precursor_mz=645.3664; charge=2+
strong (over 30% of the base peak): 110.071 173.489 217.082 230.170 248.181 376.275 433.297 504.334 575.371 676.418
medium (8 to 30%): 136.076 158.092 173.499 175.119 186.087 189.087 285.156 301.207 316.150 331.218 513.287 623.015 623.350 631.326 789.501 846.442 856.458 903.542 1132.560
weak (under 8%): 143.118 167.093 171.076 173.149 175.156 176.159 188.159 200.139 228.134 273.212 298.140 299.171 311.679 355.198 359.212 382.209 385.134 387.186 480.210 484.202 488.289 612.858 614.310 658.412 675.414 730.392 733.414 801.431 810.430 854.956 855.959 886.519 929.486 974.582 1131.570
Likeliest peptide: SEVANLTAAGK[TMT6plex]
How sure: 0.99
PTMs: a TMT 6/10/11-plex tag on K11
Formula: C52[13C]4H97N14[15N]O19
Matched intensity: 59%
Bonds covered: 9 of 10
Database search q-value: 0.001
Protein match: ATP synthase subunit gamma (ATP5C1, A0A0B8RW24)
Residues whose order the peaks leave open: S1-E2
Labelled peaks: {"676.418": "y5", "230.170": "tag ion", "575.371": "y4", "504.334": "y3", "433.297": "y2", "217.082": "b2", "376.275": "y1", "316.150": "b3", "789.501": "y6", "189.087": "a2", "903.542": "y7", "186.087": "int. AN", "158.092": "int. AN-CO", "285.156": "int. VAN", "614.310": "b6", "387.186": "b4", "299.171": "int. ANL", "974.582": "y8", "484.202": "b5-NH3", "228.134": "int. NL", "200.139": "int. NL-CO", "298.140": "b3-H2O", "886.519": "y7-NH3", "658.412": "y5-H2O"}

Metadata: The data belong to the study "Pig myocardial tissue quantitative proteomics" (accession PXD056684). The sample was taken from Sus scrofa domesticus. Conditions of this sample: strain: Large White; material: myocardial tissue. The protein sample was treated with trypsin for digestion. The instrument in this experiment was Orbitrap Fusion; ions were fragmented by HCD.